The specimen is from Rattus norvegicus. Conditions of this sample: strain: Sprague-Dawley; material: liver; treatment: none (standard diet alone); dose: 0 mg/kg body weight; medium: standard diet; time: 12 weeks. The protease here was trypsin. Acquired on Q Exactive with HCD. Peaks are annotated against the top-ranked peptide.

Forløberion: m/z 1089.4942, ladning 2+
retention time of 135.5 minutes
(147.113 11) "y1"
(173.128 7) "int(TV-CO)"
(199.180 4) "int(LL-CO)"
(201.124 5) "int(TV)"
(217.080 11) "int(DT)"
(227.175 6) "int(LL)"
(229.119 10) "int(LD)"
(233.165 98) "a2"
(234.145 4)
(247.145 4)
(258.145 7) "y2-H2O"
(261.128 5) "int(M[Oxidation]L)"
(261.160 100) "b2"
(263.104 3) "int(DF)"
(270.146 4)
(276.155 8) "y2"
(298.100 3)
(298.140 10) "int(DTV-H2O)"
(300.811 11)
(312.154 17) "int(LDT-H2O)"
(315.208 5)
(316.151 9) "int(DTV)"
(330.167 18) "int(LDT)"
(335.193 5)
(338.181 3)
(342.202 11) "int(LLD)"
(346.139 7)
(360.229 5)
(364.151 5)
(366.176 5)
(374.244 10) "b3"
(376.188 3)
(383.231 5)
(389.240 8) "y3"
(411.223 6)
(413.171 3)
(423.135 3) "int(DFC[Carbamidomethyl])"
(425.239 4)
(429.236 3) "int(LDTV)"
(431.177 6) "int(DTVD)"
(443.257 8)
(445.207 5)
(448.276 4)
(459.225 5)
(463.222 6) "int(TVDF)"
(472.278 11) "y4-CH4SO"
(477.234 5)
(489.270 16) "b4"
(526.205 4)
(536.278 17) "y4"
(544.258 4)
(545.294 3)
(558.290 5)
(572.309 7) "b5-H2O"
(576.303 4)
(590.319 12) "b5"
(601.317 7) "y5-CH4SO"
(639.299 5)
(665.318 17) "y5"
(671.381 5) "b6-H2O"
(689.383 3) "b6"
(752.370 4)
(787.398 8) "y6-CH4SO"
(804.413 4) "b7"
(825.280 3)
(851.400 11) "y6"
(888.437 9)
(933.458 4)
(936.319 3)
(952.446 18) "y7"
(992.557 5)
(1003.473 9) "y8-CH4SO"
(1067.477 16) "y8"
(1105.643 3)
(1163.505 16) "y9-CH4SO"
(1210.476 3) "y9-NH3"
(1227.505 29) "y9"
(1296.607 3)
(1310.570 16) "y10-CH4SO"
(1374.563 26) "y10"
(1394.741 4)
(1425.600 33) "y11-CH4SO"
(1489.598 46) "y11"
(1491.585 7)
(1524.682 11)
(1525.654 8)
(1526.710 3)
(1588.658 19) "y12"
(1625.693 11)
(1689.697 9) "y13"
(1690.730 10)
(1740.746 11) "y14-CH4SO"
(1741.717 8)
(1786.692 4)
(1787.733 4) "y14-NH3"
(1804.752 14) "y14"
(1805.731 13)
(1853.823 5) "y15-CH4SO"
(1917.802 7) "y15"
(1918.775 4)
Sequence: FLLDTVDFC[Carbamidomethyl]DTWEM[Oxidation]LEK, probability 0.99
Chemical formula: C98H144N20O32S2
Theoretical neutral mass: 2176.9697 Da
Precursor error: +1.9 ppm
Intensity explained: 75%
Bonds covered: 15 of 16
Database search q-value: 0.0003
Residues whose order the peaks leave open: F1-L2